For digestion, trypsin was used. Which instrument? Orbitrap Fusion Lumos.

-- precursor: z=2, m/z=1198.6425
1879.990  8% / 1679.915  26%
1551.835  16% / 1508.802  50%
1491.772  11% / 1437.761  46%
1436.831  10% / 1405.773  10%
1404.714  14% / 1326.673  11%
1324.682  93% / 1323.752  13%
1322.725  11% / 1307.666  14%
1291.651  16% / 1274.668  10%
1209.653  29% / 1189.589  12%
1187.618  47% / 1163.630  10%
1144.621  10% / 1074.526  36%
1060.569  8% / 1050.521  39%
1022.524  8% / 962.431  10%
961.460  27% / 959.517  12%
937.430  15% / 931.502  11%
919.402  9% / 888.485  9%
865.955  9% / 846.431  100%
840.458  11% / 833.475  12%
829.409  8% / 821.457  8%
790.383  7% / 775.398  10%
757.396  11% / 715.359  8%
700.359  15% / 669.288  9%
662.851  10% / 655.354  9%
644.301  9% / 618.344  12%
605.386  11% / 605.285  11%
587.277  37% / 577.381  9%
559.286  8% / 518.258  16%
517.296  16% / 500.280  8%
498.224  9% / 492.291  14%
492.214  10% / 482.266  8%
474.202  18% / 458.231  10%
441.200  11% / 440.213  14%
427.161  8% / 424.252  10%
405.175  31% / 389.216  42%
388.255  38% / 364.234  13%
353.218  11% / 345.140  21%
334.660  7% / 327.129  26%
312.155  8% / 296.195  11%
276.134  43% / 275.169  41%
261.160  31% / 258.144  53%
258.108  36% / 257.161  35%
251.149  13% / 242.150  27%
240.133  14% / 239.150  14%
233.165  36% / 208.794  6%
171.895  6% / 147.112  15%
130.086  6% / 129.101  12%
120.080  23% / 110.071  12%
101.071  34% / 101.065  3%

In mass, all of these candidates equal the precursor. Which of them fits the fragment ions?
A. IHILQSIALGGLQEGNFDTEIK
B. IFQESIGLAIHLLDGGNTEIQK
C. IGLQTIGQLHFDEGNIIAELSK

B, sequence IFQESIGLAIHLLDGGNTEIQK. Count of matched b and y ions: 4 for A, 23 for B and 1 for C.

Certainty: 0.99
Explained peaks: imm(Q) at 101.071 | imm(H) at 110.071 | imm(F) at 120.080 | y1-18 at 129.101 | y1-17 at 130.086 | y1 at 147.112 | a2 at 233.165 | IQ internal at 242.150 | IH internal at 251.149 | y2-18 at 257.161 | QE internal at 258.108 | y2-17 at 258.144 | b2 at 261.160 | y2 at 275.169 | FQ internal at 276.134 | QES-18 internal at 327.129 | QES internal at 345.140 | IHL internal at 364.234 | y3 at 388.255 | b3 at 389.216 | FQE internal at 405.175 | y4 at 517.296 | b4 at 518.258 | b5-18 at 587.277 | b5 at 605.285 | y5 at 618.344 | y12^2 at 662.851 | b6-18 at 700.359 | y6-17 at 715.359 | b7-18 at 757.396 | b7 at 775.398 | y8-17 at 829.409 | y8 at 846.431 | b8 at 888.485 | b18-18^2 at 931.502 | b9 at 959.517 | y9 at 961.460 | y10 at 1074.526 | y11 at 1187.618 | b11 at 1209.653 | y12-17 at 1307.666 | b12 at 1322.725 | y12 at 1324.682 | y13 at 1437.761 | y14-17 at 1491.772 | y14 at 1508.802 | b18 at 1879.990